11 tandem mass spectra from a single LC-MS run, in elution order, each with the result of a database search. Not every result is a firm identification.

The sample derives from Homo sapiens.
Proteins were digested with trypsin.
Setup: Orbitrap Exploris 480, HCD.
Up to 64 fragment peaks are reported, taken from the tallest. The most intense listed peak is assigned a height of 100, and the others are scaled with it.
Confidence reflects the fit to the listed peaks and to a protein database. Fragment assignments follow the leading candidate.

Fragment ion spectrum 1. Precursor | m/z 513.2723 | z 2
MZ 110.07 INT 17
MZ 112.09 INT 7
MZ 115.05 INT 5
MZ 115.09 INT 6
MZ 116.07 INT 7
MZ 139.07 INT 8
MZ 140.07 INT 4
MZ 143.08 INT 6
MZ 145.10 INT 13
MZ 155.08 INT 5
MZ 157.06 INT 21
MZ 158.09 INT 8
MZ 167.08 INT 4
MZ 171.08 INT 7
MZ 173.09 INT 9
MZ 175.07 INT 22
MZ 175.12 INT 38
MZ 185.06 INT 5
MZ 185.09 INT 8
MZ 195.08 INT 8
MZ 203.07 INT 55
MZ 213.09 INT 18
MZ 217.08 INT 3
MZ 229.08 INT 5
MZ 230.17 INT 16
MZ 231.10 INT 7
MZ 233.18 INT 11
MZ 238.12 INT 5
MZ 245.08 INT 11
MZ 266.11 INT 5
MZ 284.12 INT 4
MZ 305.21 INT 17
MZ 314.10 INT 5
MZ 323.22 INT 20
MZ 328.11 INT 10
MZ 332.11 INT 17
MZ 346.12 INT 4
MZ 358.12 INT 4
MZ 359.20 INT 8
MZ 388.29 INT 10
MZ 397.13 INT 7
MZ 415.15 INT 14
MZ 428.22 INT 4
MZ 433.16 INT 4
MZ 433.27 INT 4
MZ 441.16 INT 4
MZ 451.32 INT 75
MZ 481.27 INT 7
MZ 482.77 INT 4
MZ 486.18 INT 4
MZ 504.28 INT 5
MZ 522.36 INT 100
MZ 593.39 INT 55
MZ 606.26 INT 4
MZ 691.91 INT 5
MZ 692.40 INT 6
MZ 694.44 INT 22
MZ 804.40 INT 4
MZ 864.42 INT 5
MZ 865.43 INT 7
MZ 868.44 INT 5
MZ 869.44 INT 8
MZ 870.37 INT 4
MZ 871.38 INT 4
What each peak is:
  451.32 y1
  522.36 y2
  593.39 y3
  694.44 y4
  203.07 b2
  332.11 b3
  433.16 b4
  185.06 b2-H2O
  314.10 b3-H2O
  415.15 b4-H2O
  486.18 b5-H2O
  175.07 a2
  115.09 internal-AA-CO
  143.08 internal-AA
  145.10 internal-TA-CO
  155.08 internal-TA-H2O
  173.09 internal-TA
  213.09 internal-ET-H2O
  217.08 internal-DE-CO
  231.10 internal-ET
  245.08 internal-DE
  328.11 internal-DET-H2O
  346.12 internal-DET
  305.21 whole tag
Peptide call: SDETAAK[TMTpro]
ID confidence: 98%
Could also be: none
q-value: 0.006

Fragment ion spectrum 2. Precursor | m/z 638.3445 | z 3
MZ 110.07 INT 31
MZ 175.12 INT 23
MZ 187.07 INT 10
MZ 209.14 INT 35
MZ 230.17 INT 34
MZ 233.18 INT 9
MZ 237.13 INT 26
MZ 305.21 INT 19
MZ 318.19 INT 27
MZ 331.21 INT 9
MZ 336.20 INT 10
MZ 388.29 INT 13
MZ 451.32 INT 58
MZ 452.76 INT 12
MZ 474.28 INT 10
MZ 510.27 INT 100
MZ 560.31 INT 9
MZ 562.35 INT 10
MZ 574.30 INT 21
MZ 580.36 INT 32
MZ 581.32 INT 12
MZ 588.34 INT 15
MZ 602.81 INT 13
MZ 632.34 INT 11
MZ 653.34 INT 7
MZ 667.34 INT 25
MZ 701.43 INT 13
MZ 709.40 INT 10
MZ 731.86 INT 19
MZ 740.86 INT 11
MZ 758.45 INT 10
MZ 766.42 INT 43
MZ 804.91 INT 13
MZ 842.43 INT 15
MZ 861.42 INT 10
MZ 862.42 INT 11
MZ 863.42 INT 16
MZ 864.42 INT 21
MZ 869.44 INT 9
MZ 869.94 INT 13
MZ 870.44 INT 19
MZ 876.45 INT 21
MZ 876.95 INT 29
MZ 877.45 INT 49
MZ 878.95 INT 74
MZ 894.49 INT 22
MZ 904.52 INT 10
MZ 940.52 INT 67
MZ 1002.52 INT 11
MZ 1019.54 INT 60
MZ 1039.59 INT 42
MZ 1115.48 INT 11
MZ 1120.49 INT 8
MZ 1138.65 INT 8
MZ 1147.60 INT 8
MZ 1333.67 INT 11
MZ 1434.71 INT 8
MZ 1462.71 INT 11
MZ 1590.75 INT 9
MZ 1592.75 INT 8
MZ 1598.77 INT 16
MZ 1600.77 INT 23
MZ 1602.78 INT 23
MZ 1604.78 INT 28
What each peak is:
  451.32 y1
  580.36 y2
  709.40 y3
  766.42 y4
  894.49 y5
  904.52 b6
  452.76 b6²⁺
  1019.54 b7
  510.27 b7²⁺
  1147.60 b8
  574.30 b8²⁺
  602.81 b9²⁺
  1333.67 b10
  667.34 b10²⁺
  1462.71 b11
  731.86 b11²⁺
  562.35 y2-H2O
  877.45 y5-NH3
  1434.71 y11-H2O
  588.34 b3-NH3
  701.43 b4-NH3
  758.45 b5-NH3
  1002.52 b7-NH3
  632.34 p-H2O³⁺
  187.07 internal-GE
  305.21 whole tag
Peptide call: [TMTpro]-RGSIGEN[Deamidated]QGEEK[TMTpro]
ID confidence: 99%
Could also be: none
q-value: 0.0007

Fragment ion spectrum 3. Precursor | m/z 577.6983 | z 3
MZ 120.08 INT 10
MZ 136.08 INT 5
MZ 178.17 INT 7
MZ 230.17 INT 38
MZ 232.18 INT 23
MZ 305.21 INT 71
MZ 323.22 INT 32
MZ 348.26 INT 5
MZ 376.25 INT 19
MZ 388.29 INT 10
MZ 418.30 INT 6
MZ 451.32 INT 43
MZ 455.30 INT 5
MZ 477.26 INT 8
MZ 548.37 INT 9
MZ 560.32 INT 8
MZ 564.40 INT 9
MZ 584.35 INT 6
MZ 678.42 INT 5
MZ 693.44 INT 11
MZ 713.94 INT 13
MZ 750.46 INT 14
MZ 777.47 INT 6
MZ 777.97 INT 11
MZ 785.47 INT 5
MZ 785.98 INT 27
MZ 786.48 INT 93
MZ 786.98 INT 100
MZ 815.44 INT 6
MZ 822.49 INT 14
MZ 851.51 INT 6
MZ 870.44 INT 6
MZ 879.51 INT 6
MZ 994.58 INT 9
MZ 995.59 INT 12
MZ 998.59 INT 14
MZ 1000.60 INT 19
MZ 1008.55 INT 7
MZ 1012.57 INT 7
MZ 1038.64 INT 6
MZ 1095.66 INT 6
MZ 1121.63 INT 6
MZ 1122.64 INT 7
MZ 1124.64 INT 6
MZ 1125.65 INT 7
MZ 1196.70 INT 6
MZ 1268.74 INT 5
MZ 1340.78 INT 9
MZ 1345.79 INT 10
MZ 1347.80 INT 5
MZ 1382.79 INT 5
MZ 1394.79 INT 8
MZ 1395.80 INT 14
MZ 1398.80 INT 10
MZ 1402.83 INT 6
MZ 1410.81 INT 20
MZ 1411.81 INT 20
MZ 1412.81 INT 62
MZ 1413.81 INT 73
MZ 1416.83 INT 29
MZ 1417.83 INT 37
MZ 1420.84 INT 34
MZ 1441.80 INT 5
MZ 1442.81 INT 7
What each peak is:
  451.32 y1
  564.40 y2
  693.44 y3
  822.49 y4
  678.42 y6²⁺
  376.25 b1
  455.30 b3²⁺
  1038.64 b4
  584.35 b5²⁺
  348.26 a1
  305.21 whole tag
Peptide call: [TMTpro]-ATK[TMTpro]EQ[Deamidated]LK[TMTpro]
ID confidence: 80%
Could also be: other, probability 20%

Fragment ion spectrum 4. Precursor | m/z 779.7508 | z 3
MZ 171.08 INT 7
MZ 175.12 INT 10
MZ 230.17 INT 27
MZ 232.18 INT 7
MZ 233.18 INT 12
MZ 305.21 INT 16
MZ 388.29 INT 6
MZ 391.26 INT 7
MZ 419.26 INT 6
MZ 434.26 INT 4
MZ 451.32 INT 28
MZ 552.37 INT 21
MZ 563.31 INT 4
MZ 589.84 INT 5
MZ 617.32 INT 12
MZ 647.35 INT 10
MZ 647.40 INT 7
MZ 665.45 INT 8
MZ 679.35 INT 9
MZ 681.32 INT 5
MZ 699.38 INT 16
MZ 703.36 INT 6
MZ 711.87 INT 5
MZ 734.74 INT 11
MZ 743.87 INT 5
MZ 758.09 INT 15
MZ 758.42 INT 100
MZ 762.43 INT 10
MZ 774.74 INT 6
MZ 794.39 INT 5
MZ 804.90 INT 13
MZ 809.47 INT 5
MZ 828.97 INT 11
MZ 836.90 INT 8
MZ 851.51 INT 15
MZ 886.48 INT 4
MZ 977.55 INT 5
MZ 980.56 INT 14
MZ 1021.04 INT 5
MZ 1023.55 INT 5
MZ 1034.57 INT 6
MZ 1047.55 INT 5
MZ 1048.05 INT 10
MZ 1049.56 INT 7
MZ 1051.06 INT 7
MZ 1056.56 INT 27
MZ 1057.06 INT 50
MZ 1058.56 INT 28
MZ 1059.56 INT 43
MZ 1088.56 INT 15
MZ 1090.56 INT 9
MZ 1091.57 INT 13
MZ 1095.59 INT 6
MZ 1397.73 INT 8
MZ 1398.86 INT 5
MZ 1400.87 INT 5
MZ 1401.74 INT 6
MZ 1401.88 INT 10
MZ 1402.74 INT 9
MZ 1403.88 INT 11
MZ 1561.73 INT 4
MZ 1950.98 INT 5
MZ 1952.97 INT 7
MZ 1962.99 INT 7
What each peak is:
  451.32 y1
  552.37 y2
  665.45 y3
  851.51 y5
  980.56 y6
  1095.59 y7
  828.97 y9²⁺
  886.48 y10²⁺
  419.26 b1
  681.32 b3
  679.35 b6²⁺
  743.87 b7²⁺
  836.90 b9²⁺
  617.32 b3-CH4SO
  391.26 a1
  758.42 p-CH4SO³⁺
  305.21 whole tag
Peptide call: [TMTpro]-NM[Oxidation]N[Deamidated]K[TMTpro]EDEGEITK[TMTpro]
ID confidence: 99%
Could also be: none
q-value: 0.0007

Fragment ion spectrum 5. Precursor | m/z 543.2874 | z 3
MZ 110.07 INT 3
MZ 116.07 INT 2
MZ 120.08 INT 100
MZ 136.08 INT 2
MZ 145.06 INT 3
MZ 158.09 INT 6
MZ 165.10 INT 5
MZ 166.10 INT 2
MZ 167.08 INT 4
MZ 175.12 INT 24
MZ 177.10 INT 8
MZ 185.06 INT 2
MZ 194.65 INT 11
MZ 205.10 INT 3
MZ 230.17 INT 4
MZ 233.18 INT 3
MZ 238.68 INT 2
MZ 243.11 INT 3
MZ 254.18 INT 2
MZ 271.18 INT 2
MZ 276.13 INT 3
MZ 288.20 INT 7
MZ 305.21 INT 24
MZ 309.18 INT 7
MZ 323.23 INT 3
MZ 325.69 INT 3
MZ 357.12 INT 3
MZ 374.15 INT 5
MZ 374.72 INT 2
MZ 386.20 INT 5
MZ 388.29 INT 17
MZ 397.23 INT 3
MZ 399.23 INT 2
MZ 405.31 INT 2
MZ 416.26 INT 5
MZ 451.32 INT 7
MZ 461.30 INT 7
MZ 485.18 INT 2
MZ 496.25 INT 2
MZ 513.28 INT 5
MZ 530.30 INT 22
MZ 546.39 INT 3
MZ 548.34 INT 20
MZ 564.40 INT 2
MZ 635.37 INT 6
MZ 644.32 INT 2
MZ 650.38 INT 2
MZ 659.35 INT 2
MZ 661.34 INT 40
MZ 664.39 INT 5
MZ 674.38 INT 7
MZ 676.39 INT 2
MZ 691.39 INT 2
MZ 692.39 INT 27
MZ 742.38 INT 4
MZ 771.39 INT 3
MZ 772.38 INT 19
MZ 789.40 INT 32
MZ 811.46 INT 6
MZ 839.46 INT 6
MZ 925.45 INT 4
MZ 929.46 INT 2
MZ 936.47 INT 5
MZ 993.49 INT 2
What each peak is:
  175.12 y1
  288.20 y2
  416.26 y3
  530.30 y4
  661.34 y5
  789.40 y6
  936.47 y7
  993.49 y8
  548.34 b2
  635.37 b3
  692.39 b4
  839.46 b5
  158.09 y1-NH3
  271.18 y2-NH3
  399.23 y3-NH3
  513.28 y4-NH3
  644.32 y5-NH3
  772.38 y6-NH3
  309.18 b3-H2O²⁺
  674.38 b4-H2O
  405.31 a1
  664.39 a4
  811.46 a5
  145.06 internal-SG
  177.10 internal-GF-CO
  205.10 internal-GF
  243.11 internal-NQ
  276.13 internal-FQ
  374.15 internal-QMN
  120.08 imm F
  305.21 whole tag
Peptide call: K[TMTpro]DSGFQMNQLR
ID confidence: 75%
Could also be: [TMTpro]-KDSGFQMNQLR, probability 25%

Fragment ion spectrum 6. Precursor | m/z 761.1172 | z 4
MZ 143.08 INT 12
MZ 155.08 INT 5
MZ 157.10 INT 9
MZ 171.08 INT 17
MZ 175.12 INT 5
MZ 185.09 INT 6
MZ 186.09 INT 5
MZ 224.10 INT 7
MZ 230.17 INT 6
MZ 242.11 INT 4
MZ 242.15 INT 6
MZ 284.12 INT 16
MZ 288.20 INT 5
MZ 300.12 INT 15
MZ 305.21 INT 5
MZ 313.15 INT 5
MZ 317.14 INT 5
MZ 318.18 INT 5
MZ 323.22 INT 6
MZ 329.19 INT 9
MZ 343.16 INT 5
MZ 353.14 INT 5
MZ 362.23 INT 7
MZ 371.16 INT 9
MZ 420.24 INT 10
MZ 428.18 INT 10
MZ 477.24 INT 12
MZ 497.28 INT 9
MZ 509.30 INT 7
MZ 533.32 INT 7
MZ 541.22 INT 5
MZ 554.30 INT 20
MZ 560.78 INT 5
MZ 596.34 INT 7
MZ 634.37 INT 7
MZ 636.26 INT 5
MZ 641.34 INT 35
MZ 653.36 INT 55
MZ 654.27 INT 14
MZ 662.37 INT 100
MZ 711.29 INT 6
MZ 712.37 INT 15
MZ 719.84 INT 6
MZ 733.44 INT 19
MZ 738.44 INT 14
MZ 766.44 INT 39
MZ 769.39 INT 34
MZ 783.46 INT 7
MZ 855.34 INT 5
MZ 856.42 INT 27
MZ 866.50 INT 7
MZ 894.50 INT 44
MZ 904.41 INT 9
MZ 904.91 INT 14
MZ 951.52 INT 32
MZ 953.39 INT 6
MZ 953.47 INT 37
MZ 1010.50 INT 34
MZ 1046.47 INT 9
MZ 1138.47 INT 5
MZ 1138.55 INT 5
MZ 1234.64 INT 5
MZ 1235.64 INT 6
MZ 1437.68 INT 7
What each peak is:
  175.12 y1
  329.19 y3
  497.28 y5
  554.30 y6
  641.34 y7
  712.37 y8
  769.39 y9
  856.42 y10
  953.47 y11
  477.24 y11²⁺
  1010.50 y12
  1138.55 y13
  1437.68 y16
  904.41 y20²⁺
  362.23 b1
  509.30 b2
  596.34 b3
  653.36 b4
  766.44 b5
  894.50 b6
  951.52 b7
  1234.64 b10
  560.78 y13-H2O²⁺
  738.44 a5
  866.50 a6
  143.08 internal-GP[Oxidation]-CO
  155.08 internal-GP
  157.10 internal-PS-CO
  171.08 internal-GP[Oxidation]
  185.09 internal-PS
  186.09 internal-QG
  224.10 internal-GPS-H2O
  242.11 internal-GPS
  242.15 internal-LQ
  284.12 internal-GP[Oxidation]P[Oxidation]
  300.12 internal-P[Oxidation]GE
  313.15 internal-PSGA
  371.16 internal-P[Oxidation]P[Oxidation]GS
  428.18 internal-P[Oxidation]GEQ
  541.22 internal-P[Oxidation]GP[Oxidation]P[Oxidation]GS
  305.21 whole tag
  904.91 y20²⁺ iso1
  1235.64 b10 iso1
Peptide call: [TMTpro]-GFSGLQGP[Oxidation]P[Oxidation]GP[Oxidation]P[Oxidation]GSP[Oxidation]GEQGPSGASGPAGPR
ID confidence: 75%
Could also be: other, probability 25%

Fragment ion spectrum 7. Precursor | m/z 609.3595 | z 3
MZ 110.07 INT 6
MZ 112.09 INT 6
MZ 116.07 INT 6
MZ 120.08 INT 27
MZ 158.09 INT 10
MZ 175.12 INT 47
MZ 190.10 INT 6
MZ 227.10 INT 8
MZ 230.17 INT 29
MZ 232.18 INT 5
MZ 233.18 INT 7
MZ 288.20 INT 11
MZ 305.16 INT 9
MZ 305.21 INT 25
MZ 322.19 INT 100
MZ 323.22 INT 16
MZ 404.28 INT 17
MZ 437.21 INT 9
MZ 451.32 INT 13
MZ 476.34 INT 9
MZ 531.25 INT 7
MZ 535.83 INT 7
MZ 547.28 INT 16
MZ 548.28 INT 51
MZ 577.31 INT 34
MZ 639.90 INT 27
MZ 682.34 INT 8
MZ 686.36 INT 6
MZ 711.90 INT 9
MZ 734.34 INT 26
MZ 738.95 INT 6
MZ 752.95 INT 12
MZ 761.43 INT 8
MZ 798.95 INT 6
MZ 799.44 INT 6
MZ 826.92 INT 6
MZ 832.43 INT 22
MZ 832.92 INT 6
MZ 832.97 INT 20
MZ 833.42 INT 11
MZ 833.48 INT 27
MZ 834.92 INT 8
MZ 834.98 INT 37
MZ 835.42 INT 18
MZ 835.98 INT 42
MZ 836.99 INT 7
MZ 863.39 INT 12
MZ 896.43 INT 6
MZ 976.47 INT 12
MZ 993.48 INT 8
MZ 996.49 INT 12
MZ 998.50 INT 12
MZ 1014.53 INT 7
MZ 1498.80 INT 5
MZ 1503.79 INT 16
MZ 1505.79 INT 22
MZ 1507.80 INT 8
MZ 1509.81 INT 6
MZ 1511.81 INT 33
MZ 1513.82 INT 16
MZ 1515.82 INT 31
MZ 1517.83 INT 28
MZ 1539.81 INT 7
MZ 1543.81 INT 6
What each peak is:
  175.12 y1
  322.19 y2
  548.28 y4
  734.34 y6
  711.90 y9²⁺
  404.28 b1
  639.90 b6²⁺
  752.95 b8²⁺
  158.09 y1-NH3
  305.16 y2-NH3
  531.25 y4-NH3
  112.09 imm R-NH3
  120.08 imm F
  305.21 whole tag
Peptide call: [TMTpro]-VK[TMTpro]IE[Methyl]GEPEFR
ID confidence: 55%
Could also be: other, probability 45%

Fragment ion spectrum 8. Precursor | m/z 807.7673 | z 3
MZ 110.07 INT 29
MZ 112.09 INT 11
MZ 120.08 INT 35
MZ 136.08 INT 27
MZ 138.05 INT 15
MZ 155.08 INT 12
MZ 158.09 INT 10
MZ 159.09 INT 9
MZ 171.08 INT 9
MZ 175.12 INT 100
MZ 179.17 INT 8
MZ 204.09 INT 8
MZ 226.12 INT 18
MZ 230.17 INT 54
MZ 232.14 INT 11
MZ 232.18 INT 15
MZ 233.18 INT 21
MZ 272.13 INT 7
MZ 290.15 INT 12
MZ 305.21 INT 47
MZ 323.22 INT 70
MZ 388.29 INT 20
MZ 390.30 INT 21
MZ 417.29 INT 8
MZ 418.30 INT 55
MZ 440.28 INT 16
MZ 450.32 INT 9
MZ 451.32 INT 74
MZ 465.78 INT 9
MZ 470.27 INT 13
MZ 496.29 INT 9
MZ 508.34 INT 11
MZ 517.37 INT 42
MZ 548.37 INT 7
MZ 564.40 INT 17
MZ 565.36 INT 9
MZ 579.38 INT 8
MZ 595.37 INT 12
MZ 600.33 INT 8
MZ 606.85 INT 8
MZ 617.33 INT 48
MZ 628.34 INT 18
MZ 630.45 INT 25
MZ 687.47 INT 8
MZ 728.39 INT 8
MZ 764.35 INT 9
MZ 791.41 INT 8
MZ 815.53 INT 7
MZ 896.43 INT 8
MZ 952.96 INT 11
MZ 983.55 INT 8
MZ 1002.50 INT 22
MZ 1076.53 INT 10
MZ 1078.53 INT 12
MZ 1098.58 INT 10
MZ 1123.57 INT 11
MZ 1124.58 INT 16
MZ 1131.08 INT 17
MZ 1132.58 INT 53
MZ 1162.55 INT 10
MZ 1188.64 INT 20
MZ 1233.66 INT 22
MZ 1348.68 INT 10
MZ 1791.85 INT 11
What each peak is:
  175.12 y1
  290.15 y2
  983.55 y6
  1233.66 y8
  617.33 y8²⁺
  1348.68 y9
  1791.85 y13
  896.43 y13²⁺
  952.96 y14²⁺
  1002.50 y15²⁺
  418.30 b1
  517.37 b2
  630.45 b3
  687.47 b4
  815.53 b5
  1188.64 b8
  158.09 y1-NH3
  272.13 y2-H2O
  390.30 a1
  112.09 imm R-NH3
  120.08 imm F
  136.08 imm Y
  305.21 whole tag
Peptide call: [TMTpro]-IVLGQEQ[Deamidated]DSYGGK[TMTpro]FDR
ID confidence: 95%
Could also be: none
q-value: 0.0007

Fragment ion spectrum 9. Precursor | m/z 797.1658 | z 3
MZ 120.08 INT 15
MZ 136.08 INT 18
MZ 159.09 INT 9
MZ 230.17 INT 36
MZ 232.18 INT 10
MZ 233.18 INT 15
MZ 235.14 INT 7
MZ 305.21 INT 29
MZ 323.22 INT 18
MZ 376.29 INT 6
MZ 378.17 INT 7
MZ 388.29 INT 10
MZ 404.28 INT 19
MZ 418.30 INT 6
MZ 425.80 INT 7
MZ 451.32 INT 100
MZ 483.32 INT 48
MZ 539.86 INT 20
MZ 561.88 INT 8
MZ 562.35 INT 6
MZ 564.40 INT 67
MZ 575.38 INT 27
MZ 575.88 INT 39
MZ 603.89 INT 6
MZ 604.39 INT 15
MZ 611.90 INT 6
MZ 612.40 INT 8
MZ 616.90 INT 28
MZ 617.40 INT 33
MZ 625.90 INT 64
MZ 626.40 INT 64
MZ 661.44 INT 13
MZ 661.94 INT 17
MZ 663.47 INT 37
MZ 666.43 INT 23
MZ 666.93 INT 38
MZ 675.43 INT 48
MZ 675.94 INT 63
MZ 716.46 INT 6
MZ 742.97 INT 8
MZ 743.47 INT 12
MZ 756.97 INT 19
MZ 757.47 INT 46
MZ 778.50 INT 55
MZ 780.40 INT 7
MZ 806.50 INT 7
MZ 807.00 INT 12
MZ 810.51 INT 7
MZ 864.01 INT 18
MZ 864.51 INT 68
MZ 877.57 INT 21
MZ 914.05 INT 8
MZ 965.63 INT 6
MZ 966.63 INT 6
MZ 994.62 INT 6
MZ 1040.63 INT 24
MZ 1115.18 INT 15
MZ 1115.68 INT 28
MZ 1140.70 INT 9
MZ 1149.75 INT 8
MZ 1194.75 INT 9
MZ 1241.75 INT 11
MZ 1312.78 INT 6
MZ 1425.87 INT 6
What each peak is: no assignments
Peptide call: no confident match

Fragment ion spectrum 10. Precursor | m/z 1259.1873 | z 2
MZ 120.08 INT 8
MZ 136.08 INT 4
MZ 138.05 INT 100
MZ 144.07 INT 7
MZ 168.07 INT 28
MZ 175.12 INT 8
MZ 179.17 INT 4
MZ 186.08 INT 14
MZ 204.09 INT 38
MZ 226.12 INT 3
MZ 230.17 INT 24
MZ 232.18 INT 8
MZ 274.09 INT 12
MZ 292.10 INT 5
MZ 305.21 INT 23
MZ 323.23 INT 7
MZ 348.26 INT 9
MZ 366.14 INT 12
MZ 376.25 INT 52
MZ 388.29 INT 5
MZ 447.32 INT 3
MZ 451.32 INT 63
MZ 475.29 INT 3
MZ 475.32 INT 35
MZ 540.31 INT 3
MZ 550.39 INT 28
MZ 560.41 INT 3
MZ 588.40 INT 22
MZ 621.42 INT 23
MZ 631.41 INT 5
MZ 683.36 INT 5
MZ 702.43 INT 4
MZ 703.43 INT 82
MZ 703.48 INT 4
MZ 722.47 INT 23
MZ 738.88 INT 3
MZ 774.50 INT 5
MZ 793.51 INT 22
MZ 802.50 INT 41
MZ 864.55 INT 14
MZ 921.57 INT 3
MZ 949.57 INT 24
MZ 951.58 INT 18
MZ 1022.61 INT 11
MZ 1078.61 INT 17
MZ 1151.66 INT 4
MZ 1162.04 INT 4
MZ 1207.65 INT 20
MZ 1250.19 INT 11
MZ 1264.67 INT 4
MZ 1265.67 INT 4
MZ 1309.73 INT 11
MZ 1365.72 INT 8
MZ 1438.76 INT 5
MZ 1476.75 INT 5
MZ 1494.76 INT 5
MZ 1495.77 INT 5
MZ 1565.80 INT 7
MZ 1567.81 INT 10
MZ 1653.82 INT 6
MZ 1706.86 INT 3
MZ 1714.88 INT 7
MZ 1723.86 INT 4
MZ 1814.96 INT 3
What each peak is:
  451.32 y1
  550.39 y2
  621.42 y3
  722.47 y4
  793.51 y5
  864.55 y6
  951.58 y7
  1022.61 y8
  1151.66 y9
  1309.73 y11
  1438.76 y12
  1567.81 y13
  1714.88 y14
  376.25 b1
  475.32 b2
  588.40 b3
  703.43 b4
  802.50 b5
  949.57 b6
  1078.61 b7
  1207.65 b8
  1264.67 b9
  1365.72 b10
  1494.76 b11
  1565.80 b12
  1723.86 b14
  1476.75 b11-H2O
  348.26 a1
  447.32 a2
  560.41 a3
  774.50 a5
  921.57 a6
  1250.19 p-NH3²⁺
  120.08 imm F
  305.21 whole tag
  1265.67 b9 iso1
  1495.77 b11 iso1
Peptide call: [TMTpro]-AVLDVFEEGTEASAATAVK[TMTpro] picked at isotope +1
ID confidence: 99%
Could also be: none
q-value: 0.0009

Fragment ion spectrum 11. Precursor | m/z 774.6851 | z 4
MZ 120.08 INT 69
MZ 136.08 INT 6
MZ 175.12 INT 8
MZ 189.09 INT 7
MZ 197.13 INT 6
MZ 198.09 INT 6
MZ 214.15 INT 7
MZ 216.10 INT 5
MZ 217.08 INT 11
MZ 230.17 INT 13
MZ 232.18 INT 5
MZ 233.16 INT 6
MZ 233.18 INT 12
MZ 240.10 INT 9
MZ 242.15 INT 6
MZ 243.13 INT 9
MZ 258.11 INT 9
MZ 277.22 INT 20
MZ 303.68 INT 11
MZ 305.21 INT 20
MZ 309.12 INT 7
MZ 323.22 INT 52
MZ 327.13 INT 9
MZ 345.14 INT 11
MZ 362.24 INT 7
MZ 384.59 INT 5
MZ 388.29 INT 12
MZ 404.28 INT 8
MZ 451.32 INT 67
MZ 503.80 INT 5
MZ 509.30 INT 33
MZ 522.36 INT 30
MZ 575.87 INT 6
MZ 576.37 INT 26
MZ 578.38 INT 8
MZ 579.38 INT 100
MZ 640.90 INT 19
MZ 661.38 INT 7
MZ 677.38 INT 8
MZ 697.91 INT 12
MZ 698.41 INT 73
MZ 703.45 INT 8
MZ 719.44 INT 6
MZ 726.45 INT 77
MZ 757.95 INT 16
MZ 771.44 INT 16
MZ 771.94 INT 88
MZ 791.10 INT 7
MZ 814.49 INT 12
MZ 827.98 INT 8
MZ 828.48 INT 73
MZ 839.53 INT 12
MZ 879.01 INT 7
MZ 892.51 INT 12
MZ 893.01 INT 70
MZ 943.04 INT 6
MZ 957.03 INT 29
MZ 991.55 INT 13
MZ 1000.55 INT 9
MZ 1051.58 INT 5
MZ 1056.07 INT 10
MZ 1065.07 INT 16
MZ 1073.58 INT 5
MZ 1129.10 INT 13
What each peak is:
  451.32 y1
  522.36 y2
  579.38 y3
  726.45 y4
  839.53 y5
  362.24 b1
  509.30 b2
  719.44 b4
  576.37 b5²⁺
  640.90 b6²⁺
  698.41 b7²⁺
  771.94 b8²⁺
  828.48 b9²⁺
  893.01 b10²⁺
  957.03 b11²⁺
  1000.55 b12²⁺
  1065.07 b13²⁺
  1129.10 b14²⁺
  991.55 b12-H2O²⁺
  1056.07 b13-H2O²⁺
  189.09 internal-SE-CO
  198.09 internal-QS-H2O
  214.15 internal-QL-CO
  216.10 internal-QS
  217.08 internal-SE
  240.10 internal-EQ-H2O
  242.15 internal-QL
  243.13 internal-LE
  258.11 internal-EQ
  327.13 internal-EQS-H2O
  345.14 internal-EQS
  677.38 internal-K[TMTpro]ED
  120.08 imm F
  305.21 whole tag
Peptide call: [TMTpro]-GFPIK[TMTpro]EDFLEQSEQLFGAK[TMTpro]
ID confidence: 99%
Could also be: none
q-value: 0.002